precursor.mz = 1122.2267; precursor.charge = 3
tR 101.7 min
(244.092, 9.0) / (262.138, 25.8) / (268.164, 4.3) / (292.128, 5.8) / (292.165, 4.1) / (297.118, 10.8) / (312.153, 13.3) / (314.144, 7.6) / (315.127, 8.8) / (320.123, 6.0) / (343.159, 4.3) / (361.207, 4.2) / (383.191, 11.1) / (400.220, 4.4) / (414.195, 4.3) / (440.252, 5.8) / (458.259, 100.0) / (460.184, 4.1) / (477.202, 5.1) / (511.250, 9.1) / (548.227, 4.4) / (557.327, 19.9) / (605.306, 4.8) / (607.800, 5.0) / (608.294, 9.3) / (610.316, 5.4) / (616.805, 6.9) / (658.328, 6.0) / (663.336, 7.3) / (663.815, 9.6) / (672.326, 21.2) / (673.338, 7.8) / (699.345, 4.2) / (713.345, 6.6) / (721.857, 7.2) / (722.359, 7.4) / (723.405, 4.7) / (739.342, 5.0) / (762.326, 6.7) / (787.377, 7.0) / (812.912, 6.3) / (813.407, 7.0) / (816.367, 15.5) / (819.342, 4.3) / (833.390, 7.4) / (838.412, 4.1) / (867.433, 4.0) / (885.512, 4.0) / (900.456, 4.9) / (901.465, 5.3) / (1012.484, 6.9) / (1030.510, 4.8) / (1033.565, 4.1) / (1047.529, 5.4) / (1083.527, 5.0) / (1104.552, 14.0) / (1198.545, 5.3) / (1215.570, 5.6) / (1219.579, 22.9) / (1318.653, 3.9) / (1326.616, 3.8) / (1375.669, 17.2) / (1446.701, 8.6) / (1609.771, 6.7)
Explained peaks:
262.138	y2 +DK
361.207	y3 +V
458.259	y4 +P
557.327	y5 +V
787.377	y7 +DD
900.456	y8 +L
1047.529	y9 +F
1104.552	y10 +G
1219.579	y11 +N(+0.98)
1318.653	y12 +V
1375.669	y13 +G
1446.701	y14 +A
1609.771	y15 +Y
314.144	b3 +QGQ
477.202	b4 +Y
605.306	b5 +K
833.390	b7 +PM
1215.570	b11
608.294	b11^2+
672.326	b12^2+ +Q
721.857	b13^2+ +V
440.252	y4-H2O
1030.510	y9-NH3
297.118	b3-NH3
460.184	b4-NH3
816.367	b7-NH3
1012.484	b9-NH3
1083.527	b10-NH3
1198.545	b11-NH3
1326.616	b12-NH3
663.815	b12-NH3^2+
713.345	b13-NH3^2+
812.912	b15-H2O^2+
813.407	b15-NH3^2+
244.092	internal DQ
268.164	internal PVA
292.128	internal QY
292.165	internal YK
312.153	internal DVP
315.127	internal ADQ
320.123	internal N(+0.98)GF
343.159	internal DQV
383.191	internal PVAD
414.195	internal VADQ
511.250	internal PVADQ
610.316	internal PVADQV
722.359	b13^2+ iso1
901.465	y8 iso1
Peptide: QGQYKPMPVADQVLSIYAGVN(+0.98)GFLDDVPVDK (prob. 99%)
Modified residues: deamidation on N21; Chemical formula: C152H234N36O48S; Precursor error: -3.4 ppm; Bonds covered: 20 of 30; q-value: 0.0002; Precursor neutral mass: 3363.658 Da; Residues the ladder does not order: Q1-Q3, P6-M7, P8-D11, L14-I16, D30-K31

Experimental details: The sample analysed here came from Nitrospira moscoviensis. Experimental condition: run type: fraction series; strain: M-1; genome: NZ_CP011801.1; material: cells; medium: NOB mineral salts medium with nitrite; setting: membrane bioreactor, steady state; extract: soluble protein fraction, high pH reversed-phase fractionated; fraction: high pH fraction 6. Enzyme used for proteolysis: trypsin. The instrument was Q Exactive.